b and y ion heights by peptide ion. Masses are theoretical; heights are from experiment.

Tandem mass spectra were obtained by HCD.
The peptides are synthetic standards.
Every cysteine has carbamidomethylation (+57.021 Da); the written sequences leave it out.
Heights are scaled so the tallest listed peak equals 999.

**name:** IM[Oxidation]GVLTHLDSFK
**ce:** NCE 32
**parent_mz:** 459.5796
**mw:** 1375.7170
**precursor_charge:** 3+
idx mz RelativeIntensity label
1 147.1128 859 y1
2 261.1267 350 b2
3 294.1812 290 y2
4 318.1482 100 b3
5 373.6952 569 y6++
6 381.2133 709 y3
7 384.7073 60 b7++
8 417.2166 180 b4
9 424.2191 500 y7++
10 480.7611 579 y8++
11 496.2402 619 y4
12 498.7628 30 b9++
13 530.3007 220 b5
14 542.2788 20 b10++
15 558.8060 599 y10++
16 609.3243 879 y5
17 631.3484 20 b6
18 632.3237 430 y11++
19 746.3832 759 y6
20 768.4073 60 b7
21 847.4308 999 y7
22 960.5149 769 y8
23 1059.5834 80 y9
24 1083.5503 10 b10
25 1116.6047 90 y10
$$$$

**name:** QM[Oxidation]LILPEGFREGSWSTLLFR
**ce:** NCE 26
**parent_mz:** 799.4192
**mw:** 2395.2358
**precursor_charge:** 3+
idx mz RelativeIntensity label
1 175.1190 21 y1
2 276.1013 64 b2
3 389.1853 43 b3
4 502.2694 43 b4
5 615.3535 11 b5
6 736.4352 21 y6
7 778.4044 97 y13++
8 842.9257 21 y14++
9 891.4521 999 y15++
10 947.9941 473 y16++
11 1004.5362 193 y17++
12 1061.0782 204 y18++
$$$$

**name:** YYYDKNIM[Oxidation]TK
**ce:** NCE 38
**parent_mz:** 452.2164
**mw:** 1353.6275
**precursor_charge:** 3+
idx mz RelativeIntensity label
1 147.1128 655 y1
2 248.1605 861 y2
3 327.1339 310 b2
4 375.7126 207 y6++
5 395.1959 999 y3
6 433.2260 207 y7++
7 508.2799 482 y4
8 514.7577 138 y8++
9 622.3229 861 y5
10 750.4178 344 y6
11 865.4448 379 y7
12 1028.5081 103 y8
$$$$

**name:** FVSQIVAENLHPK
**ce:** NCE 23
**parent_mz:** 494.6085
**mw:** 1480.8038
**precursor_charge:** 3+
idx mz RelativeIntensity label
1 147.1128 35 y1
2 244.1656 244 y2
3 247.1441 511 b2
4 304.6794 12 y5++
5 334.1761 35 b3
6 369.2007 23 y6++
7 381.2245 70 y3
8 404.7192 93 y7++
9 454.2534 58 y8++
10 462.2347 105 b4
11 494.3085 35 y4
12 510.7955 81 y9++
13 574.8248 23 y10++
14 575.3188 256 b5
15 608.3515 105 y5
16 618.3408 999 y11++
17 667.8750 105 y12++
18 674.3872 35 b6
19 737.3940 128 y6
20 745.4243 23 b7
21 808.4312 302 y7
22 907.4996 139 y8
23 1020.5837 58 y9
$$$$

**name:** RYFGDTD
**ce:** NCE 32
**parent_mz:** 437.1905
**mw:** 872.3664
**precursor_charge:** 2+
idx mz RelativeIntensity label
1 134.0448 370 y1
2 235.0925 160 y2
3 320.1717 120 b2
4 467.2401 190 b3
5 524.2616 280 b4
6 639.2885 999 b5
7 740.3362 100 b6
$$$$

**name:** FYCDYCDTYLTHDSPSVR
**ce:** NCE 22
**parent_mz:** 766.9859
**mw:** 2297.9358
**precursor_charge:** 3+
idx mz RelativeIntensity label
1 311.1390 169 b2
2 449.7225 17 y8++
3 471.1697 85 b3
4 545.3042 34 y5
5 586.1966 51 b4
6 638.3200 34 y11++
7 660.3311 17 y6
8 695.8335 51 y12++
9 749.2599 34 b5
10 775.8488 186 y13++
11 857.3805 169 y14++
12 898.4377 34 y8
13 914.8940 406 y15++
14 994.9093 999 y16++
15 1076.4409 68 y17++
$$$$

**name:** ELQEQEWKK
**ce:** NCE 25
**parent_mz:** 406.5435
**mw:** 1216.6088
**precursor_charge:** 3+
idx mz RelativeIntensity label
1 147.1128 285 y1
2 231.1472 48 y3++
3 275.2078 143 y2
4 295.6685 95 y4++
5 359.6978 333 y5++
6 424.2191 999 y6++
7 461.2871 285 y3
8 488.2484 856 y7++
9 544.7904 143 y8++
10 590.3297 190 y4
11 718.3882 95 y5
$$$$

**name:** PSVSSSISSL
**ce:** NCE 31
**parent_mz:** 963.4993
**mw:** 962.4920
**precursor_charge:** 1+
idx mz RelativeIntensity label
1 185.0921 459 b2
2 284.1605 850 b3
3 371.1925 999 b4
4 458.2245 253 b5
5 545.2566 517 b6
6 658.3406 218 b7
$$$$